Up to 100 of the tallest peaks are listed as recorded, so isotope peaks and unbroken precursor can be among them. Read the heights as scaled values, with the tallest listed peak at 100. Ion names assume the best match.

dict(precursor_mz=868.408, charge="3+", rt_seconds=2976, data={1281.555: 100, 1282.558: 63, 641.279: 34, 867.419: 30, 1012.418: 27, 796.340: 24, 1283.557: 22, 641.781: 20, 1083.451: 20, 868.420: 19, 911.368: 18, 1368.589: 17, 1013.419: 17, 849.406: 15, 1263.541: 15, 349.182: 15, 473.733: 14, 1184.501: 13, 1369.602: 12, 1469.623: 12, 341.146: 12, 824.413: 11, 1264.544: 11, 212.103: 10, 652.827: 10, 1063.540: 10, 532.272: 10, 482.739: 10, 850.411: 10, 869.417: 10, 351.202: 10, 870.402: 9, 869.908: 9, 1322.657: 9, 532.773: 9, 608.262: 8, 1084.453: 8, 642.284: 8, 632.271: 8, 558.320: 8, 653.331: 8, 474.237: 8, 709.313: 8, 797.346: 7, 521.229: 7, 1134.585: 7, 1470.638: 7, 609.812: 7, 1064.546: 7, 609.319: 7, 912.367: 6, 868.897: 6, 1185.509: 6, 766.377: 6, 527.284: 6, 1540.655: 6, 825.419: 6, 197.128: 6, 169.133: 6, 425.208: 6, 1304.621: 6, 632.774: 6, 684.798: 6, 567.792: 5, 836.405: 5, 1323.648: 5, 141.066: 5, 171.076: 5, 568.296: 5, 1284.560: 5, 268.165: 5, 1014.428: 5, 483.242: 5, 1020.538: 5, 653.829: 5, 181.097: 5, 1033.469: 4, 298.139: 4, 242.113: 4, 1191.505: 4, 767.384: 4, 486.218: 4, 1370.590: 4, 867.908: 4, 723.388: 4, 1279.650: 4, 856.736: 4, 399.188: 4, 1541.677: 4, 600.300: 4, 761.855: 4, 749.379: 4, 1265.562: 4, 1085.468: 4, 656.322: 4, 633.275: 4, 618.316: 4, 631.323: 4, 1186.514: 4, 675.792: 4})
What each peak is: 349.182 = y3 +SSR | 521.229 = y5 +GD | 608.262 = y6 +S | 709.313 = y7 +T | 796.340 = y8 +S | 911.368 = y9 +D | 1012.418 = y10 +T | 1083.451 = y11 +A | 1184.501 = y12 +T | 1281.555 = y13 +P | 641.279 = y13++ | 1368.589 = y14 +S | 684.798 = y14++ | 1469.623 = y15 +T | 1540.655 = y16 +A | 141.066 = b1 +(carb)-P | 212.103 = b2 +A | 341.146 = b3 +E | 766.377 = b7 | 482.739 = b9++ +TP | 1063.540 = b10 +V | 532.272 = b10++ | 1134.585 = b11 +A | 567.792 = b11++ | 618.316 = b12++ +T | 1322.657 = b13 +S | 1263.541 = y13-H2O | 632.271 = y13-H2O++ | 675.792 = y14-H2O++ | 849.406 = b8-H2O | 425.208 = b8-H2O++ | 473.733 = b9-H2O++ | 652.827 = b13-H2O++ | 169.133 = int PV-CO | 197.128 = int PV | 268.165 = int PVA | 298.139 = int PAE | 399.188 = int PAET | 486.218 = int PTATD | 474.237 = b9-H2O++ isotope | 483.242 = b9++ isotope | 532.773 = b10++ isotope | 568.296 = b11++ isotope | 632.774 = y13-H2O++ isotope | 633.275 = y13-H2O++ 2nd isotope | 641.781 = y13++ isotope | 642.284 = y13++ 2nd isotope | 653.331 = b13-H2O++ isotope | 653.829 = b13-H2O++ 2nd isotope | 767.384 = b7 isotope | 797.346 = y8 isotope | 850.411 = b8-H2O isotope | 912.367 = y9 isotope | 1013.419 = y10 isotope | 1014.428 = y10 2nd isotope | 1064.546 = b10 isotope | 1084.453 = y11 isotope | 1185.509 = y12 isotope | 1186.514 = y12 2nd isotope | 1264.544 = y13-H2O isotope | 1282.558 = y13 isotope | 1283.557 = y13 2nd isotope | 1284.560 = y13 3rd isotope | 1369.602 = y14 isotope | 1470.638 = y15 isotope
Candidate: (carb)-PAEKPAETPVATSPTATDSTSGDSSR (confidence 0.99)
Mods: carbamylation on the N-terminus; Elemental formula: C105H171N31O46; Calculated monoisotopic mass: 2602.1994 Da; Explained intensity: 77%; Neutral mass: 2602.202 Da; Order not fixed by the main ion series: K4-E7, T8-P9, G22-D23, S24-R26

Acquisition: Sample: Homo sapiens. Experimental condition: strain: NB4; material: cells; medium: RPMI-1640; method: label-free nanoLC-MS/MS, Q Exactive, Top10 HCD. Proteins were digested with trypsin. Peptides were fragmented with HCD.